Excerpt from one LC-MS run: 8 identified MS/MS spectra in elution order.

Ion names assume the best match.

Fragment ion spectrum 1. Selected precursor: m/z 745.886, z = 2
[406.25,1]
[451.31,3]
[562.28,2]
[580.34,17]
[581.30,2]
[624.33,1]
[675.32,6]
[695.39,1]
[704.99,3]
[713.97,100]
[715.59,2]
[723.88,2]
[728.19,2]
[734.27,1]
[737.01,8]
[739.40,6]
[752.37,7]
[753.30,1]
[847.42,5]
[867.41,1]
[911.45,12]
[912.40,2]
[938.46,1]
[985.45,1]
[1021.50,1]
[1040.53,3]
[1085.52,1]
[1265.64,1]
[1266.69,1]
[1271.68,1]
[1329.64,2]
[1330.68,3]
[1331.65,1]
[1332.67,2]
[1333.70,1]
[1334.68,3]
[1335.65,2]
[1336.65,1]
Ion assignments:
y1 +K(tmtpro) 451.31
y2 +E 580.34
y3 +N(deam) 695.39
y4 +G 752.37
b4 739.40
b6 +GN(deam) 911.45
b7 +E 1040.53
prec-H2O^2+ 737.01
y2 isotope 581.30
y4 isotope 753.30
b6 isotope 912.40
Best candidate: (tmtpro)-TM(ox)ADGN(deam)EK(tmtpro) (very strong)
Formula: C49[13C]14H105N11[15N]4O23S; Observed mass: 1489.757 Da

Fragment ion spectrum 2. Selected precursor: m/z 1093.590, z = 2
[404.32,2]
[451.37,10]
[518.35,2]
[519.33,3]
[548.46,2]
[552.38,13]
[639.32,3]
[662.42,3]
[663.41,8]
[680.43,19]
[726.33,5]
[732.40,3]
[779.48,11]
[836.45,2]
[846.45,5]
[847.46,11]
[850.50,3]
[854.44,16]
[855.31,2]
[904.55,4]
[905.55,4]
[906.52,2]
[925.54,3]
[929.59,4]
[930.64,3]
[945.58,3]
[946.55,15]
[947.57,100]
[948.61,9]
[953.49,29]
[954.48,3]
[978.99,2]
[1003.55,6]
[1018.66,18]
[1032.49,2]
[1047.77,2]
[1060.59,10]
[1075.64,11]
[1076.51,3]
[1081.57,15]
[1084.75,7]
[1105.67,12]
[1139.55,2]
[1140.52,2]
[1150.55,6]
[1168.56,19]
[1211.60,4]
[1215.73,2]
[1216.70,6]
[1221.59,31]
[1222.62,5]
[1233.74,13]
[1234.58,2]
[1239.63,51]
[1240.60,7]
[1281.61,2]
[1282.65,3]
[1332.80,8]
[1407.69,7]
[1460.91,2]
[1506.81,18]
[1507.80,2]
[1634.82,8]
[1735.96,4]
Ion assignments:
y1 +K(tmtpro) 451.37
y3 +QT 680.43
y4 +V 779.48
y5 +A 850.50
y6 +P 947.57
y7 +A 1018.66
y8 +S 1105.67
y9 +Q 1233.74
y10 +V 1332.80
y11 +Q 1460.91
b3 +(tmtpro)-SC(cam)S 639.32
b4 +S 726.33
b5 +Q 854.44
b6 +V 953.49
b7 +Q 1081.57
b8 +S 1168.56
b9 +A 1239.63
b11 +PA 1407.69
b12 +V 1506.81
b14 +QT 1735.96
y3-H2O 662.42
y3-NH3 663.41
y6-H2O 929.59
y9-H2O 1215.73
y9-NH3 1216.70
b5-H2O 836.45
b8-H2O 1150.55
b9-H2O 1221.59
a6 925.54
a9 1211.60
y2 or b2 552.38
b13 or y13 1634.82
prec-H2O^2+ 1084.75
b5 isotope 855.31
y6 isotope 948.61
b6 isotope 954.48
y9 isotope 1234.58
b9 isotope 1240.60
b12 isotope 1507.80
Best candidate: (tmtpro)-SC(cam)SSQVQSAPAVQTK(tmtpro) (very strong)
Formula: C79[13C]14H158N22[15N]4O31S; Observed mass: 2185.165 Da

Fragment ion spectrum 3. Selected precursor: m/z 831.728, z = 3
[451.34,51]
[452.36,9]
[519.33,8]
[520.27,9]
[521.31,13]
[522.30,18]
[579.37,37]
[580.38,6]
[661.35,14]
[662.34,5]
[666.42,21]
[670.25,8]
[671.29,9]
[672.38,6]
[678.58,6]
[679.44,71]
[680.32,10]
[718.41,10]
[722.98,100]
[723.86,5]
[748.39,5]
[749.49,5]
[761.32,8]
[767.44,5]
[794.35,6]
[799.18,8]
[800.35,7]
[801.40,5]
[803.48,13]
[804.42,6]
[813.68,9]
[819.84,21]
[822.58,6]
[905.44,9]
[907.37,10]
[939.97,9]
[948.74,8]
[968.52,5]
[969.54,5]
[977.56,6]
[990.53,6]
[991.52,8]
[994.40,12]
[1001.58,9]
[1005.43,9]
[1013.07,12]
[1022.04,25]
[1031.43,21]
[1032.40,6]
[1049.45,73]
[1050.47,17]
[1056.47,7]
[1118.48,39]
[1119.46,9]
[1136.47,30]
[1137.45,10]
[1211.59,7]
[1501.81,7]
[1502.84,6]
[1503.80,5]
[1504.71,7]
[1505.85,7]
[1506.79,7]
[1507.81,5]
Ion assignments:
y1 +K(tmtpro) 451.34
y2 +A 522.30
y3 +G 579.37
y4 +S 666.42
y5 +T 767.44
y7 +DS 969.54
y8 +S 1056.47
y11^2+ +PGF 679.44
y12^2+ +S 722.98
b2 +(tmtpro)-ES 521.31
b6 1049.45
b7 +S 1136.47
b17^2+ 1022.04
b6-H2O 1031.43
b7-H2O 1118.48
b14-H2O^2+ 905.44
b16-H2O^2+ 977.56
b17-H2O^2+ 1013.07
b3-NH3 or y11-NH3^2+ 671.29
prec-H3PO4^3+ 799.18
y1 isotope 452.36
y3 isotope 580.38
b6-H2O isotope 1032.40
b6 isotope 1050.47
b7-H2O isotope 1119.46
b7 isotope 1137.45
Best candidate: (tmtpro)-ESS(ph)PTYSPGFSDSTSGAK(tmtpro) (strong); or (tmtpro)-ES(ph)SPTYSPGFSDSTSGAK(tmtpro) (very weak)
These differ only in where the modification sits.
Formula: C92[13C]14H164N21[15N]4O41P; Observed mass: 2492.162 Da

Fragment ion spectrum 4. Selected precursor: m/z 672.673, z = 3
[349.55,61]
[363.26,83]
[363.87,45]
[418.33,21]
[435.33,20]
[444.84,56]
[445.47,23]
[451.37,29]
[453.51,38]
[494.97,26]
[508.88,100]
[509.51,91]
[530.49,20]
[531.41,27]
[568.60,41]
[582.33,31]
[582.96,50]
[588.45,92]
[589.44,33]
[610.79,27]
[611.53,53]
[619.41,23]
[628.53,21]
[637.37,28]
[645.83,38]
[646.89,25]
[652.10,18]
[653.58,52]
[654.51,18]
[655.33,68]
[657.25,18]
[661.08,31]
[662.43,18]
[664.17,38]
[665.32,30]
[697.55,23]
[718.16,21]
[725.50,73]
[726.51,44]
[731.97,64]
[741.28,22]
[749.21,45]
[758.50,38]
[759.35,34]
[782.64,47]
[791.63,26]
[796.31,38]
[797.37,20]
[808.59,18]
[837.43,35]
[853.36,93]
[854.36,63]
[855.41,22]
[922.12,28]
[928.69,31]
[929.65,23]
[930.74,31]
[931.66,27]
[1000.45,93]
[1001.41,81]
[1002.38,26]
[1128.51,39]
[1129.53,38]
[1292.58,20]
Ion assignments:
y3 +MER 435.33
y5 +TE 665.32
y6 +M 796.31
y7 +G 853.36
y8 +F 1000.45
y9 +Q 1128.51
b1 +(tmtpro)-L 418.33
b2 +L 531.41
b3 +G 588.45
b4 +H 725.50
b4^2+ 363.26
b5^2+ +Y 444.84
b6^2+ +Q 508.88
b7^2+ +F 582.33
b8^2+ +G 610.79
b11^2+ +MTE 791.63
y10-H2O^2+ 637.37
b3 isotope 589.44
b4 isotope 726.51
y6 isotope 797.37
y7 isotope 854.36
Best candidate: (tmtpro)-LLGHYQFGMTEMER (very strong)
Formula: C83[13C]7H139N21[15N]2O25S2; Observed mass: 2014.997 Da

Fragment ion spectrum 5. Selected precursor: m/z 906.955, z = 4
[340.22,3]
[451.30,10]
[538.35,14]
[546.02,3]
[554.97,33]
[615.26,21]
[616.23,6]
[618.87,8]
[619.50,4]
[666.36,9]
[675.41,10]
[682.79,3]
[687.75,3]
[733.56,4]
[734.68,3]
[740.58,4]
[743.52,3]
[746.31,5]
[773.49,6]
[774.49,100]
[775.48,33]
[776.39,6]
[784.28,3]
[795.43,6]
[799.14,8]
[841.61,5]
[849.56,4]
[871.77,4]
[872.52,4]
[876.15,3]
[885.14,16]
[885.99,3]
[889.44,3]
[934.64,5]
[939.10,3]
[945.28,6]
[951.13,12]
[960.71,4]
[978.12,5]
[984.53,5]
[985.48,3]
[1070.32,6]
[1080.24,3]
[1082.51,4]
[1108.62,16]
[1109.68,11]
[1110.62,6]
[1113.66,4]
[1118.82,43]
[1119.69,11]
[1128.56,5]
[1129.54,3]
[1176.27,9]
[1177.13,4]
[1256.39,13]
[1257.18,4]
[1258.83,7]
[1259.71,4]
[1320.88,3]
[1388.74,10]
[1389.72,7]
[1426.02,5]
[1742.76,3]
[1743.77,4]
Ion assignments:
y1 +K(tmtpro) 451.30
y2 +S 538.35
y3 +Q 666.36
y4 +E 795.43
y7 +PSE 1108.62
y7^2+ 554.97
y8^2+ +Q 618.87
y10^2+ +TQ 733.56
y12^2+ +DT 841.61
y13^2+ +S 885.14
y14^2+ +V 934.64
y15^2+ +S 978.12
y17^2+ +PS 1070.32
y18^2+ +P 1118.82
y19^2+ +D 1176.27
y20^2+ +C(cam) 1256.39
y21^2+ +E 1320.88
b4 675.41
b5 +V 774.49
b7 +PL 984.53
b8 +E 1113.66
b10 +C(cam)D 1388.74
b18^2+ 1080.24
b21^2+ +TQQ 1258.83
b5 isotope 775.48
b7 isotope 985.48
y7 isotope 1109.68
b10 isotope 1389.72
Best candidate: (tmtpro)-AEGLVPLEC(cam)DPPSSVSDTTQQPSEEQSK(tmtpro) selected as M+1 (very strong)
Formula: C140[13C]14H249N35[15N]4O58S; Observed mass: 3623.791 Da (M+1 peak)

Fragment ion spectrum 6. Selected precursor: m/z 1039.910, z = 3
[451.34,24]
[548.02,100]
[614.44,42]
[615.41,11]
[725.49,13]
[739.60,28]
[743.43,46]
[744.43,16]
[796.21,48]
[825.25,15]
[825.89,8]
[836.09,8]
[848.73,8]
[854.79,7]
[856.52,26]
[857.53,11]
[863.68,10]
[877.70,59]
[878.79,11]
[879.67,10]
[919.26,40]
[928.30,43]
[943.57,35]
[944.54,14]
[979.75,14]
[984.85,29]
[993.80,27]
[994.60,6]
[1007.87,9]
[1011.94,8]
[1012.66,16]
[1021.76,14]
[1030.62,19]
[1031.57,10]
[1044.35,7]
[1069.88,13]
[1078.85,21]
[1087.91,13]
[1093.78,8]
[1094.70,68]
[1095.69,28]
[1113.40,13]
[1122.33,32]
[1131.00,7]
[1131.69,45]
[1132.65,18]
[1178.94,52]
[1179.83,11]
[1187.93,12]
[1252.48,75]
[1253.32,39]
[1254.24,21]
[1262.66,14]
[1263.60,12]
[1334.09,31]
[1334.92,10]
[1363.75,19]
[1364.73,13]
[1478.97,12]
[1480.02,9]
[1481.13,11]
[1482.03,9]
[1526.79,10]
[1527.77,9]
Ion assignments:
y1 +K(tmtpro) 451.34
y2 +Y 614.44
y3 +E 743.43
y4 +L 856.52
y5 +S 943.57
y6 +S 1030.62
y7 +T 1131.69
y8 +M 1262.66
y9 +T 1363.75
y10 +Y 1526.79
y15^2+ 1011.94
y16^2+ +D 1069.88
b3 +(tmtpro)-K(tmtpro)EI 979.75
b4 +D 1094.70
b4^2+ 548.02
b8^2+ 739.60
b9^2+ +L 796.21
b10^2+ +Y 877.70
b11^2+ +T 928.30
b12^2+ +M 993.80
b13^2+ +T 1044.35
b14^2+ +S 1087.91
b15^2+ +S 1131.00
b16^2+ +L 1187.93
b17^2+ +E 1252.48
b18^2+ +Y 1334.09
b11-H2O^2+ 919.26
b14-H2O^2+ 1078.85
b15-H2O^2+ 1122.33
y2 isotope 615.41
y3 isotope 744.43
y4 isotope 857.53
y5 isotope 944.54
y6 isotope 1031.57
b4 isotope 1095.69
y7 isotope 1132.65
y8 isotope 1263.60
y9 isotope 1364.73
y10 isotope 1527.77
Best candidate: (tmtpro)-K(tmtpro)EIDPGTQLYTMTSSLEYK(tmtpro) selected as M+1 (very strong)
Formula: C121[13C]21H229N25[15N]6O43S; Observed mass: 3116.708 Da (M+1 peak)

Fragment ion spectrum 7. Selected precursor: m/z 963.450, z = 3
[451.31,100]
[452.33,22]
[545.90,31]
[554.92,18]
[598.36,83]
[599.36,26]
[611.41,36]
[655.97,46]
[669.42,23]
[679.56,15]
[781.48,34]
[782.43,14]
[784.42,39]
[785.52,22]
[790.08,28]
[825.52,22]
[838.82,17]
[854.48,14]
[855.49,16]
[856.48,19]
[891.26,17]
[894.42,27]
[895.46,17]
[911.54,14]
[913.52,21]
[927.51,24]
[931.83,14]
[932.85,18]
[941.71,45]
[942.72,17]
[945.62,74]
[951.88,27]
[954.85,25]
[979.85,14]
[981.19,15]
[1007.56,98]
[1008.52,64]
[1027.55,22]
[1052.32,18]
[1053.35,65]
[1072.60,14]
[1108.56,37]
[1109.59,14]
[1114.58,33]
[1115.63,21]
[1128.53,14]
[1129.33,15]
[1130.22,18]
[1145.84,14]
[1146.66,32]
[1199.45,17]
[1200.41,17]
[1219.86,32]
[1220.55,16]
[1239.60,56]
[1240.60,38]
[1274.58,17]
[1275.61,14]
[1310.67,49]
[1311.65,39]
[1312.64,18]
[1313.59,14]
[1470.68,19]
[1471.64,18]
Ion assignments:
y1 +K(tmtpro) 451.31
y2 +F 598.36
y3 +A 669.42
y4 +N(deam) 784.42
y5 +E 913.52
y6 +N 1027.55
y7 +S 1114.58
y8 +C(cam) 1274.58
y11^2+ +C(cam)GS 790.08
y12^2+ +A 825.52
y13^2+ +M 891.26
y14^2+ +T 941.71
b5 894.42
b6 +I 1007.56
b7 +T 1108.56
b8 +M 1239.60
b9 +A 1310.67
b10 +C(cam) 1470.68
b16^2+ 1053.35
b18^2+ +N(deam)A 1145.84
b19^2+ +F 1219.86
y1 isotope 452.33
y2 isotope 599.36
y4 isotope 785.52
b6 isotope 1008.52
b7 isotope 1109.59
y7 isotope 1115.63
b8 isotope 1240.60
y8 isotope 1275.61
b9 isotope 1311.65
b10 isotope 1471.64
Best candidate: (tmtpro)-GMC(cam)QLITMAC(cam)GSC(cam)SNEN(deam)AFK(tmtpro) (strong)
Formula: C106[13C]14H196N28[15N]4O39S5; Observed mass: 2887.328 Da

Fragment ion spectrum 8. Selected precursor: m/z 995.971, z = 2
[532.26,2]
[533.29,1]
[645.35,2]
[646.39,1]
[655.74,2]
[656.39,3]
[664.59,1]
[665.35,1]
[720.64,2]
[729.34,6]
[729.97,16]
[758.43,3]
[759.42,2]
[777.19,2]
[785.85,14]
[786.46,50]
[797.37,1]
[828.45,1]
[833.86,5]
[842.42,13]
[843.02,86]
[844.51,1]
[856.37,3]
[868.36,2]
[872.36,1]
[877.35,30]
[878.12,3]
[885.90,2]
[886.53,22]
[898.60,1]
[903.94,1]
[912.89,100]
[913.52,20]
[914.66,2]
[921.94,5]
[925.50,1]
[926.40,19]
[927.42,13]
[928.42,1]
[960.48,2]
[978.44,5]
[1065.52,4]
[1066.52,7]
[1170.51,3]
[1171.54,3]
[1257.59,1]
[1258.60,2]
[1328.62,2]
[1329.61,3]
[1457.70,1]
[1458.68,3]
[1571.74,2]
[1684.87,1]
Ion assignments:
y10 1065.52
b5 926.40
b7 +PF 1170.51
b8 +S 1257.59
b9 +A 1328.62
b5 isotope 927.42
Best candidate: (tmtpro)-M(ox)EDTEPFSAELLSAM (strong)
Formula: C79[13C]7H136N16[15N]2O31S2; Observed mass: 1989.927 Da

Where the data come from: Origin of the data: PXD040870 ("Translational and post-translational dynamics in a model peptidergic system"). Derived from Rattus norvegicus. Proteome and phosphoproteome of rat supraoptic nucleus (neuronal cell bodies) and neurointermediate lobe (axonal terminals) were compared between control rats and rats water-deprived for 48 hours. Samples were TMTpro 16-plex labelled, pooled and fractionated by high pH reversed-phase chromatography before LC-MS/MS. The sample was digested using trypsin. The instrument in this experiment was Orbitrap Fusion Lumos; ions were fragmented by CID. Low-resolution MS/MS; allow 0.5 m/z on fragment masses.